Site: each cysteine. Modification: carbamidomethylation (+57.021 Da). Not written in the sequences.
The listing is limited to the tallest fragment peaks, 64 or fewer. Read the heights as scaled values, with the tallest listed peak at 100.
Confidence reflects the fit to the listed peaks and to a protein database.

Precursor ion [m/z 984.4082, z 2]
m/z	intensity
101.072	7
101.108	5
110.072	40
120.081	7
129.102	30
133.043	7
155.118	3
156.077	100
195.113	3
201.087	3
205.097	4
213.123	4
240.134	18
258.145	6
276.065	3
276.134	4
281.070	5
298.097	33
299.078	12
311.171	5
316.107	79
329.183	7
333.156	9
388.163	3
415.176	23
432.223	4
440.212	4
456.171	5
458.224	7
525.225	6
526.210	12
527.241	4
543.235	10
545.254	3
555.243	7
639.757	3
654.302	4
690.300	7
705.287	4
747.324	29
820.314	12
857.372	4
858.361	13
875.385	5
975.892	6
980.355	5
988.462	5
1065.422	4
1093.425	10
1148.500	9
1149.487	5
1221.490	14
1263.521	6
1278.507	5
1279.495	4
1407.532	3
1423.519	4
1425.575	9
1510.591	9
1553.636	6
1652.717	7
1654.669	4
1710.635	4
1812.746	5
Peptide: KEAESCDCLQGFQVCH (0.99)
Elemental formula: C79H122N24O29S3
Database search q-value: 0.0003
Species: Chlamydomonas reinhardtii
Matched peaks: 101.072 (Q immonium), 101.108 (a(1)), 110.072 (H immonium), 120.081 (F immonium), 133.043 (C(cam) immonium), 156.077 (y(1)), 201.087 (EA internal), 205.097 (GF internal), 240.134 (b(2)-H2O), 258.145 (b(2)), 276.065 (CD internal), 276.134 (FQ internal), 298.097 (y(2)-H2O), 311.171 (b(3)-H2O), 316.107 (y(2)), 329.183 (b(3)), 333.156 (QGF internal), 388.163 (QVC internal), 415.176 (y(3)), 432.223 (GFQV internal), 440.212 (b(4)-H2O), 458.224 (b(4)), 525.225 (y(4)-H2O), 526.210 (y(4)-NH3), 527.241 (b(5)-H2O), 543.235 (y(4)), 545.254 (b(5)), 639.757 (b(11)++), 690.300 (y(5)), 705.287 (b(6)), 747.324 (y(6)), 820.314 (b(7)), 858.361 (y(7)-NH3), 875.385 (y(7)), 975.892 (precursor-NH3++), 980.355 (b(8)), 988.462 (y(8)), 1093.425 (b(9)), 1148.500 (y(9)), 1221.490 (b(10)), 1263.521 (y(10)), 1278.507 (b(11)), 1425.575 (b(12)), 1510.591 (y(12)), 1553.636 (b(13)), 1652.717 (b(14)), 1812.746 (b(15))

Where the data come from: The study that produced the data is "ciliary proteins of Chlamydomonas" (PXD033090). Sample origin: Chlamydomonas reinhardtii. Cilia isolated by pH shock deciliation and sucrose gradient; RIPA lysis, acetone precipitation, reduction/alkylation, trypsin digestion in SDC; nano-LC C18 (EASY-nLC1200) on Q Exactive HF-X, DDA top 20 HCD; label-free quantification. Protease for the digest: trypsin. MS/MS fragmentation: HCD.